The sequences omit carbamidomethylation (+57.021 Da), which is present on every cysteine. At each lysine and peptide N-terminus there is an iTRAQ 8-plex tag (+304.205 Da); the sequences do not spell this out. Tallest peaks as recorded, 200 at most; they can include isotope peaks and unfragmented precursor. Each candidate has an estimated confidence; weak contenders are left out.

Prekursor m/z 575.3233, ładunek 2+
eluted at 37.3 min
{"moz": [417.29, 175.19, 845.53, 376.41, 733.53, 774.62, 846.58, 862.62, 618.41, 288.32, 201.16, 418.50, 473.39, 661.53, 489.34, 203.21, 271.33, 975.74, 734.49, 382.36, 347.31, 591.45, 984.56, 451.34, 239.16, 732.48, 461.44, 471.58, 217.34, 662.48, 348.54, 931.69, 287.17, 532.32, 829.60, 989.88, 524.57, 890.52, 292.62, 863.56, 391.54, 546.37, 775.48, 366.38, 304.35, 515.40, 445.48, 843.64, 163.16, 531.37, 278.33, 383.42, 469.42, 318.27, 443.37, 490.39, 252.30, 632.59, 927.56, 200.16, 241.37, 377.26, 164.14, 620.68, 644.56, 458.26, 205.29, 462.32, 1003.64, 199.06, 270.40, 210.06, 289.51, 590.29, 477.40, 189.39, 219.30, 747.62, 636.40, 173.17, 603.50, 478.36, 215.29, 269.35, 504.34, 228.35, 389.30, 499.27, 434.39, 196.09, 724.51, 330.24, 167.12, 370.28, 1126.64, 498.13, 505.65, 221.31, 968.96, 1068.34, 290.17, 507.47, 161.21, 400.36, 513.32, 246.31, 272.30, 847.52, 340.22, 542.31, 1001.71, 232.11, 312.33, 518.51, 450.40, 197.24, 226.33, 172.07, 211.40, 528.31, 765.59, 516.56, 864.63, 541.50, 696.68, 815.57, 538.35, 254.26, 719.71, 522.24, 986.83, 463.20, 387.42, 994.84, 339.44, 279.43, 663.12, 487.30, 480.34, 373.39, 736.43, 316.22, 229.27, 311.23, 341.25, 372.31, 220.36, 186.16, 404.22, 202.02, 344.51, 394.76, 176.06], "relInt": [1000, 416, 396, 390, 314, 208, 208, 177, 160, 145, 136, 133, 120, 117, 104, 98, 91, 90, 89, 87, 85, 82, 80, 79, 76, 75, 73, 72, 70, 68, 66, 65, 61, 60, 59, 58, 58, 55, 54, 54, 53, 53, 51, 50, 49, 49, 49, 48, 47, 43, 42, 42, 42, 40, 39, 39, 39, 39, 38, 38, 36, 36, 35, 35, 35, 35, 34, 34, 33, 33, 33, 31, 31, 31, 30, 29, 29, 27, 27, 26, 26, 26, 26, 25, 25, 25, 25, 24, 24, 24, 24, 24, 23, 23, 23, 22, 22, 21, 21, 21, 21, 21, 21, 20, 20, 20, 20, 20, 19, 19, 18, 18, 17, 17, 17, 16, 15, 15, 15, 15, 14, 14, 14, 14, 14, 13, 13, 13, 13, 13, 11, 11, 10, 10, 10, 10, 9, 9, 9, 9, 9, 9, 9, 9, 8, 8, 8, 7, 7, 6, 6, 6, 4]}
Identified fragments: y1 175.19 | y2 304.35 | y3 417.29 | y4 532.32 | y5 661.53 | y6 774.62 | b1 376.41 | b2 489.34 | b3 618.41 | b4 733.53 | b6 975.74 | y3-17 400.36 | a2 461.44 | b1+i 377.26 | b2+i 490.39 | b4+i 734.49 | y6+i 775.48
Peptide call: ALEDIER (uncertain, 50%); alternatively ALEDLER (uncertain, 50%)
The I/L forms fit the peaks equally well.

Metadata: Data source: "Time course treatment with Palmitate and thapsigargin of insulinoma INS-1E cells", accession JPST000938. Source species: Rattus rattus. Digestion was done with trypsin. For these measurements the instrument was LTQ Orbitrap Velos and fragmentation was done by CID. MS2 resolution: low (0.5 m/z tolerance).